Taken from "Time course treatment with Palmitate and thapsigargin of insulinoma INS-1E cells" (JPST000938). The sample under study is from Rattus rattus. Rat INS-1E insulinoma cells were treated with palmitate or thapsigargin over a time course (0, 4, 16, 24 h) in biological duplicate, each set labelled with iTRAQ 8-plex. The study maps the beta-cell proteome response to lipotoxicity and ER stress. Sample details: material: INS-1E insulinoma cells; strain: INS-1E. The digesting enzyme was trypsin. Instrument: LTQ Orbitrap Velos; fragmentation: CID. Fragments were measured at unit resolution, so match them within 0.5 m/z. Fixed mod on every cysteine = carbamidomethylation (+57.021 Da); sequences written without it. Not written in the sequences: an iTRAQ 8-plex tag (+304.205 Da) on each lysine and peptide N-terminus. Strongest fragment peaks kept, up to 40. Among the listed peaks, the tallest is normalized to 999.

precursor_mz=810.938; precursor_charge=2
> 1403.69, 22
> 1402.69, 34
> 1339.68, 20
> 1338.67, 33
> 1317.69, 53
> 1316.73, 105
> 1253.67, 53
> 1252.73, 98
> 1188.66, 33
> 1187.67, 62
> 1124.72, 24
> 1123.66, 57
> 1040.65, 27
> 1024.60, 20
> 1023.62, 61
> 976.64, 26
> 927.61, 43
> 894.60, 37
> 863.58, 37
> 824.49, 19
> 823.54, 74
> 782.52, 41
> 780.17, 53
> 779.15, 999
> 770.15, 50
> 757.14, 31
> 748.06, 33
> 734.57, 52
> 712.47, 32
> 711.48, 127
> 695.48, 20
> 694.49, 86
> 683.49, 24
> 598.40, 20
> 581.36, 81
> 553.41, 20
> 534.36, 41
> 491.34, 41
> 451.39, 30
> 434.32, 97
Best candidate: EFIEAEM[Oxidation]K
Est. probability: 99%
Lower-ranked matches: none in contention
Modifications: oxidation on M7; Chemical formula: C58[13C]14H117N15[15N]2O22S; Explained intensity: 23%; Backbone bonds with an ion: 7 of 7; Source protein: proton-translocating NAD(P)(+) transhydrogenase (Nnt, A0A8I6A0P0); Neutral mass: 1619.861 Da
Assigned peaks: y_1 (451.39), y_2 (598.40), y_5 (927.61), y_6 (1040.65), y_7 (1187.67), b_1 (434.32), b_2 (581.36), b_3 (694.49), b_4 (823.54), b_5 (894.60), a_2 (553.41), b_3 iso1 (695.48), b_4 iso1 (824.49), y_7 iso1 (1188.66)